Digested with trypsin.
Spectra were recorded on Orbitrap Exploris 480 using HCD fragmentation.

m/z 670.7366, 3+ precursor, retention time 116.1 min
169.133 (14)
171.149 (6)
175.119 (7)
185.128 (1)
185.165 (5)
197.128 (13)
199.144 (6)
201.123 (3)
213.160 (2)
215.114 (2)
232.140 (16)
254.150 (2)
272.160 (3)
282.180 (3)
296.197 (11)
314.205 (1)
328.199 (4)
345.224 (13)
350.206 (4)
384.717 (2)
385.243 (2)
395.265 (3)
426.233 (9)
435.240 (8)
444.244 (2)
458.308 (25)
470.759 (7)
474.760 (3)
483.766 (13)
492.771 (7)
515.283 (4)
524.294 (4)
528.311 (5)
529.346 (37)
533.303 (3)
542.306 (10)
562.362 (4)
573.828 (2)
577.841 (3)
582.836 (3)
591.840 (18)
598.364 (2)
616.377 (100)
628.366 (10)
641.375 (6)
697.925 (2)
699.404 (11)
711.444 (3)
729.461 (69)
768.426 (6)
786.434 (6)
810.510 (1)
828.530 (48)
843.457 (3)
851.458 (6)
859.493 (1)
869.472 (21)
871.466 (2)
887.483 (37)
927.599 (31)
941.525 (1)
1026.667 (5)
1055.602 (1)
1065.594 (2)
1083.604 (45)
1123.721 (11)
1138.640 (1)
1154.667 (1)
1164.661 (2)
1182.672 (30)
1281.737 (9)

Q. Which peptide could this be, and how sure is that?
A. KGESLLASTPVVVLSAILGR
Est. probability: 99%

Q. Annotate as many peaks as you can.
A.
PV-CO internal 169.133
VV-CO internal 171.149
y1 175.119
LA internal 185.128
VL-CO internal 185.165
PV internal 197.128
VV internal 199.144
SL internal 201.123
VL internal 213.160
y2-NH3 215.114
y2 232.140
LAS-H2O internal 254.150
LAS internal 272.160
PVV internal 296.197
SLL internal 314.205
y3-NH3 328.199
y3 345.224
b7(2+) 350.206
b8-H2O(2+) 384.717
SLLA internal 385.243
PVVV internal 395.265
b9-H2O(2+) 435.240
b9(2+) 444.244
y4 458.308
b10-H2O(2+) 483.766
b10(2+) 492.771
b5 515.283
y5 529.346
b11-H2O(2+) 533.303
b11(2+) 542.306
y11(2+) 562.362
b12-H2O(2+) 582.836
b12(2+) 591.840
y6-H2O 598.364
y6 616.377
b6 628.366
b13(2+) 641.375
b7 699.404
y7-H2O 711.444
y7 729.461
b8-H2O 768.426
b8 786.434
y8 828.530
a9 859.493
b9-H2O 869.472
b9 887.483
y9 927.599
y10 1026.667
a11 1055.602
b11-H2O 1065.594
b11 1083.604
y11 1123.721
b12-H2O 1164.661
b12 1182.672
b13 1281.737

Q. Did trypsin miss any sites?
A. Missed cleavage count: 1; located after K1.

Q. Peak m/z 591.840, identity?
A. At m/z 591.840: b12(2+), corresponding to the first 12 residues (KGESLLASTPVV), charge 2+.